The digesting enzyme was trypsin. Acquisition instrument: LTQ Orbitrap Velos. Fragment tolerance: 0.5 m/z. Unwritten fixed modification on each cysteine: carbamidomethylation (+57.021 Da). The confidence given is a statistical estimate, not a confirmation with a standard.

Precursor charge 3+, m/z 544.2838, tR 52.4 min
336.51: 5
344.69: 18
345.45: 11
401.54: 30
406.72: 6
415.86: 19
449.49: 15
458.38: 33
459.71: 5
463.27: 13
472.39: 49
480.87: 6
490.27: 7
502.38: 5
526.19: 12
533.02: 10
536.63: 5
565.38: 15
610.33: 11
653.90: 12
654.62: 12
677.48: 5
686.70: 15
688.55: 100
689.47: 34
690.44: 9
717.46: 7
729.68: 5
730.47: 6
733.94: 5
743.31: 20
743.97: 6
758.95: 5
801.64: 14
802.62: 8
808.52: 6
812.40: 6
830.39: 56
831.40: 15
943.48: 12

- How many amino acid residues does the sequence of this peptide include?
  Its length is 15 residues.

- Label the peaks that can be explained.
  729.68 -> y6, 830.39 -> y7, 415.86 -> y7^2, 943.48 -> y8, 472.39 -> y8^2, 730.47 -> y13^2, 758.95 -> y14^2, 688.55 -> b7, 344.69 -> b7^2, 801.64 -> b8, 401.54 -> b8^2, 686.70 -> b13^2, 743.31 -> b14^2, 677.48 -> b13-H2O^2, 733.94 -> b14-H2O^2, 458.38 -> y12^3 or b13^3, 689.47 -> b7 iso1, 802.62 -> b8 iso1, 831.40 -> y7 iso1

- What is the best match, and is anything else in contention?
  NGSSEGRITHGFQLK
Reliability: 90%

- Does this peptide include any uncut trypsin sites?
  The enzyme failed to cut after R7, giving a count of 1.

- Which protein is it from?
  poly(A)-specific ribonuclease (Cnot6l, A0A8I6AL98), residues 466 to 480.

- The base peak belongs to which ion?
  The m/z 688.55 peak is b7, meaning the first 7 residues (NGSSEGR), charge 1+.